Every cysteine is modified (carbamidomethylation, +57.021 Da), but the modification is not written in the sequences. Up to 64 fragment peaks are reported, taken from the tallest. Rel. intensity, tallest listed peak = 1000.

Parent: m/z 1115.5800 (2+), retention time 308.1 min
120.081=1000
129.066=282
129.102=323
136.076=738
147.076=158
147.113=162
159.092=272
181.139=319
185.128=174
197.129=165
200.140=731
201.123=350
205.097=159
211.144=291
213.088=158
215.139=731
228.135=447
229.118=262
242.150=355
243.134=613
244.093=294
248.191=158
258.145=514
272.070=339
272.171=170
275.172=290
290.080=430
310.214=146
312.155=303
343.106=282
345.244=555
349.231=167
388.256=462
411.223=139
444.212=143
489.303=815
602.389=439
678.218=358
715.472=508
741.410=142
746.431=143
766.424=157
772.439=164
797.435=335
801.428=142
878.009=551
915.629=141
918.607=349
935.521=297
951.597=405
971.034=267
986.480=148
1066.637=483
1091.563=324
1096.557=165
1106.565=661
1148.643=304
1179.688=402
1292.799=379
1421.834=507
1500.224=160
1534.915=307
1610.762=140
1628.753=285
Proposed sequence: ECAN(+0.98)GYLELLDHVLLTLQK
P(correct): 0.99
Mass error: +4.6 ppm
Intensity explained: 59%
Backbone bonds with an ion: 14 of 18
Source protein: Talin-1 (TLN1, Q9Y490)
Location: 2242-2260
Protein's organism: Homo sapiens
Observed mass: 2229.145 Da
Ions assigned: 147.113 [y1], 275.172 [y2], 388.256 [y3], 489.303 [y4], 602.389 [y5], 715.472 [y6], 951.597 [y8], 1066.637 [y9], 1292.799 [y11], 1421.834 [y12], 1534.915 [y13], 878.009 [y15^2], 935.521 [y16^2], 971.034 [y17^2], 290.080 [b2], 1628.753 [b14], 129.102 [y1-H2O], 258.145 [y2-NH3], 272.070 [b2-H2O], 343.106 [b3-H2O], 678.218 [b6-H2O], 1610.762 [b14-H2O], 1106.565 [precursor-H2O^2], 197.129 [LT-H2O internal], 201.123 [LD-CO internal], 215.139 [LT internal], 229.118 [LD internal], 242.150 [LQ internal], 243.134 [LE internal], 244.093 [AN(+0.98)G internal], 136.076 [Imm-Y]

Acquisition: This sample is of Homo sapiens origin. Recorded for this sample: material: cells; time: 2 h chase. Enzymatic digestion was performed using trypsin. These are HCD spectra.